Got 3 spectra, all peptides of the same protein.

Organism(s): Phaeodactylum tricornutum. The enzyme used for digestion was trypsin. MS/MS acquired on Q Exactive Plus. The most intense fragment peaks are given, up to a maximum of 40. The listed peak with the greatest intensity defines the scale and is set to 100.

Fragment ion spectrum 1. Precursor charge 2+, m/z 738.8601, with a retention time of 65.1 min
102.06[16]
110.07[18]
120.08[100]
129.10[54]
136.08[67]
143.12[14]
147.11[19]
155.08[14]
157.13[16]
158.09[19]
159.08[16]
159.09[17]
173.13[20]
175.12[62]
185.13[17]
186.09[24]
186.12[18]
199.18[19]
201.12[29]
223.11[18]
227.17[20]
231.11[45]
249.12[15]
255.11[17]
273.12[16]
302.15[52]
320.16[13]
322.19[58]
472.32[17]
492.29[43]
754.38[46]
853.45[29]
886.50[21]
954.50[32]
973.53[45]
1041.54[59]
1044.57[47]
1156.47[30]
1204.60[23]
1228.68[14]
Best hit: GGASYSTVFDAFVR
Conf.: 0.99
Matched peaks: y1+ 175.12; y4+ 492.29; y6+ 754.38; y7+ 853.45; y8+ 954.50; y9+ 1041.54; y10+ 1204.60; b3+ 186.09; b4+ 273.12; b4-H2O+ 255.11; a3+ 158.09; int. AS 159.08; int. TV-CO 173.13; int. TV 201.12; F immonium 120.08; Y immonium 136.08

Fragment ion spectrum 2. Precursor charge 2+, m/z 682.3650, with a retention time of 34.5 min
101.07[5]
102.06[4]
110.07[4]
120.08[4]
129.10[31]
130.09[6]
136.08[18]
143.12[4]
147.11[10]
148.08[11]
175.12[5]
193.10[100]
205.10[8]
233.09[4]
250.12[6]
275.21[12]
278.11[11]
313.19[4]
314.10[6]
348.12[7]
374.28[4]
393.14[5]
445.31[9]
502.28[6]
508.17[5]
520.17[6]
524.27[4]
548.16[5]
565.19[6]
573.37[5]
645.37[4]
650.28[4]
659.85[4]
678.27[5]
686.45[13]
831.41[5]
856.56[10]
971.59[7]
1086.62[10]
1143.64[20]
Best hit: [Carbamidomethyl]-YGDDGILQAVKK
Conf.: 0.85
Matched peaks: y1+ 147.11; y2+ 275.21; y3+ 374.28; y4+ 445.31; y5+ 573.37; y6+ 686.45; y8+ 856.56; y9+ 971.59; y10+ 1086.62; y11+ 1143.64; b2+ 278.11; b3+ 393.14; b4+ 508.17; b5+ 565.19; b6+ 678.27; y1-H2O+ 129.10; y1-NH3+ 130.09; a1+ 193.10; a2+ 250.12; a6+ 650.28; int. LQA 313.19; Q immonium 101.07; Y immonium 136.08

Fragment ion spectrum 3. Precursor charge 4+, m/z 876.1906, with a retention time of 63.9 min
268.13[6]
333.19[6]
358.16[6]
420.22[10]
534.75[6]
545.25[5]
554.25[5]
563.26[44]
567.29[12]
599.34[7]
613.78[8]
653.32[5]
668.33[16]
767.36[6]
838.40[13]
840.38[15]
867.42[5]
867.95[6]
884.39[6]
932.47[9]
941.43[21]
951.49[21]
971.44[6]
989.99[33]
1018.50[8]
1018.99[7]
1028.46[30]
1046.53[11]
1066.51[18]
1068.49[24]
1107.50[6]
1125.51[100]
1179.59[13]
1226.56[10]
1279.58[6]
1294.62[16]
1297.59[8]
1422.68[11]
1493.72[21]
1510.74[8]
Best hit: TVVTDHNAIDLDQAKIEDLLATPSTD[Carbamidomethyl]TFSSAR
Conf.: 0.90
Matched peaks: y3+ 333.19; y4+ 420.22; y5+ 567.29; y6+ 668.33; y7+ 840.38; y8+ 941.43; y9+ 1028.46; y10+ 1125.51; y10++ 563.26; y11+ 1226.56; y11++ 613.78; y12+ 1297.59; b6+ 653.32; b8+ 838.40; b9+ 951.49; b10+ 1066.51; b11+ 1179.59; b12+ 1294.62; b13+ 1422.68; b14+ 1493.72; b16++ 867.95; b17++ 932.47; b18++ 989.99; b19++ 1046.53; y10-H2O+ 1107.50; y10-H2O++ 554.25; y12-H2O+ 1279.58; int. IED 358.16

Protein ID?
Iron starvation induced protein (ISIP2A, B7FYL2).

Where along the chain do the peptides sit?
TVVTDHNAIDLDQAKIEDLLATPSTDTFSSAR (37-68), YGDDGILQAVKK (246-257), GGASYSTVFDAFVR (440-453).

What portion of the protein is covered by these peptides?
The sequence coverage is 58 of 537 residues, equal to 11%.